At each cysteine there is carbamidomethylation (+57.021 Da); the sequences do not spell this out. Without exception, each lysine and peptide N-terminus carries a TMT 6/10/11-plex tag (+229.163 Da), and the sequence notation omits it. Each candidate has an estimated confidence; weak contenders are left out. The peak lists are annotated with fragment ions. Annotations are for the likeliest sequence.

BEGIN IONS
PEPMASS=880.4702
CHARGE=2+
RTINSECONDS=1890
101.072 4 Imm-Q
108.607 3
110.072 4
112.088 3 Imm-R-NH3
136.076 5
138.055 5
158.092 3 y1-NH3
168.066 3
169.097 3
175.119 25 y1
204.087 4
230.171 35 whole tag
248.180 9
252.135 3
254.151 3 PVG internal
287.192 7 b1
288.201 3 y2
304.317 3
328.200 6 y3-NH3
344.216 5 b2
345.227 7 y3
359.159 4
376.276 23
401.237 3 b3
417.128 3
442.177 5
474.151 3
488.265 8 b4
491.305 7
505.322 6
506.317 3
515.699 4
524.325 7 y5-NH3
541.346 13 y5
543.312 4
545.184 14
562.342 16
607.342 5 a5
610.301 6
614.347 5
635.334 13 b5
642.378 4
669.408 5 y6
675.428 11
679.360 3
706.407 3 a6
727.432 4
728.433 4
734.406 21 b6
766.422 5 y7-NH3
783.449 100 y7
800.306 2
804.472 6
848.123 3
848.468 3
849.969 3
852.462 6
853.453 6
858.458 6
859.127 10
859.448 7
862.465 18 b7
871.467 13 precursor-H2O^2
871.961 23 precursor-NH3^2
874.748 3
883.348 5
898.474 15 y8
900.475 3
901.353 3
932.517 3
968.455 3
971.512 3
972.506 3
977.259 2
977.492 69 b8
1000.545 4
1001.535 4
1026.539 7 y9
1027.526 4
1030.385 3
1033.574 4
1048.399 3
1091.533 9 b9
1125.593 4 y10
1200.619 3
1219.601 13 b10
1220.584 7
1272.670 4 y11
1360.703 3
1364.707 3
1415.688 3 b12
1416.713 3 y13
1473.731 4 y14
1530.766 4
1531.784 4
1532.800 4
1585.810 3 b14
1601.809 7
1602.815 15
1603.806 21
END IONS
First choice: GGGSFVQN(deam)NQPVGLR - 99%
Chemical formula: C73[13C]4H123N22[15N]O24 | Cleavages seen: 13 of 14 | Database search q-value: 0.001 | Protein: Kinesin-1 heavy chain (Kif5b, Q2PQA9) | Location: 942-956 | Taxon: Rattus norvegicus | Neutral mass: 1758.926 Da | Residues the ladder does not order: P11-V12

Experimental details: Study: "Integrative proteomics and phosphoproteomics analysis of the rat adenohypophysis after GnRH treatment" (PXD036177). The sample derives from Rattus norvegicus. The sample: material: adenohypophysis; multiplexed conditions: negative control and GnRH (gonadorelin) treated. Digestion enzyme: trypsin. Spectra from Q Exactive HF, fragmentation method HCD.